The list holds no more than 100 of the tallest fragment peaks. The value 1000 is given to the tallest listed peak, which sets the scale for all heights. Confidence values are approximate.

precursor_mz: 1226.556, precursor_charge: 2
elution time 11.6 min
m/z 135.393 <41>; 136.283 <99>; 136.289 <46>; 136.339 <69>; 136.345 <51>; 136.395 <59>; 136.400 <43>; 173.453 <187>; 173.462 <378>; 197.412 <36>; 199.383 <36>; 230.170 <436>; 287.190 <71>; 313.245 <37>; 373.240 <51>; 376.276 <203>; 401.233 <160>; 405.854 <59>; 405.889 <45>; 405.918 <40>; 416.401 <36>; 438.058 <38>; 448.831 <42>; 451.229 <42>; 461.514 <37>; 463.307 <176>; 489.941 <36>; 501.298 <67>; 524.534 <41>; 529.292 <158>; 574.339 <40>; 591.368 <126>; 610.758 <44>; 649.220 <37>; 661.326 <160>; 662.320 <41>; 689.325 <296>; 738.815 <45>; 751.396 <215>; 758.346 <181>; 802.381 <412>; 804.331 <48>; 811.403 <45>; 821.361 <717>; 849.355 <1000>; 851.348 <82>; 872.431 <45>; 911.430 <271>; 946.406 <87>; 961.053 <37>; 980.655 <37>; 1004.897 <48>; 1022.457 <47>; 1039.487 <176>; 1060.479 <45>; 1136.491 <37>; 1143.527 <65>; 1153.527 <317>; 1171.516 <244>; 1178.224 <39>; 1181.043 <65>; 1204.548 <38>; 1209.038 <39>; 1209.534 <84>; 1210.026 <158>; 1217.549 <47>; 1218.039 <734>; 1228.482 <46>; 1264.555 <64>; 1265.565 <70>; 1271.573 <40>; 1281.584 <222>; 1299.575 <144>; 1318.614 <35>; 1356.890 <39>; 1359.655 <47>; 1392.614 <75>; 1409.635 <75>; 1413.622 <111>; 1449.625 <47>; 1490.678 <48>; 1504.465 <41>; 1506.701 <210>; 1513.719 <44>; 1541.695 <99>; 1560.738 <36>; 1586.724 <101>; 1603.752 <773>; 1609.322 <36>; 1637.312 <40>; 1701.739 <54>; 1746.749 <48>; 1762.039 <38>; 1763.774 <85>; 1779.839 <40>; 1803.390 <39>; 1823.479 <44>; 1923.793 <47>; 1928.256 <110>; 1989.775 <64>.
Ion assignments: 230.17 -> intact tag | 287.19 -> b1 | 373.24 -> a2 | 376.28 -> y1 | 401.23 -> b2 | 451.23 -> internal PPQQ | 463.31 -> y2 | 501.30 -> a3 | 529.29 -> b3 | 574.34 -> y3-NH3 | 591.37 -> y3 | 661.33 -> a4 | 689.33 -> b4 | 751.40 -> y4 | 802.38 -> y11++ | 821.36 -> a5 | 849.36 -> b5 | 911.43 -> y5 | 946.41 -> b6 | 1022.46 -> y6-NH3 | 1039.49 -> y6 | 1136.49 -> y7-NH3 | 1143.53 -> a8 | 1153.53 -> y7 | 1171.52 -> b8 | 1217.55 -> prec-H2O++ | 1218.04 -> prec-NH3++ | 1264.56 -> y8-NH3 | 1265.57 -> y8-NH3 iso1 | 1271.57 -> a9 | 1281.58 -> y8 | 1299.58 -> b9 | 1392.61 -> y9-NH3 | 1409.64 -> y9 | 1413.62 -> b10 | 1506.70 -> y10 | 1541.70 -> b11 | 1586.72 -> y11-NH3 | 1603.75 -> y11 | 1746.75 -> y12-NH3 | 1763.77 -> y12 | 1923.79 -> y13 | 1989.78 -> b14
Peptide candidates: {"(tmt)-GNQC(cam)C(cam)PPQQNQC(cam)C(cam)QSK(tmt)": "99%"}
Mods: a TMT 6/10/11-plex tag on the N-terminus, carbamidomethylation on C4, carbamidomethylation on C5, carbamidomethylation on C12, carbamidomethylation on C13 and a TMT 6/10/11-plex tag on K16 | Calculated mass: 2451.0917 Da | Matched intensity: 72% | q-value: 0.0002 | Source protein: Sperm mitochondrial-associated cysteine-rich protein (SMCP, P49901) | Position in protein: 15-30 | Protein's organism: Homo sapiens | Observed mass: 2451.097 Da | Residues whose order the peaks leave open: none

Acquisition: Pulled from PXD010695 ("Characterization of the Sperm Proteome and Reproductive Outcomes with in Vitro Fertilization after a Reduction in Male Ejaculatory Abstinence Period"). Sample origin: Homo sapiens. The peptides result from digestion with trypsin. Instrument: Orbitrap Fusion; fragmentation: HCD.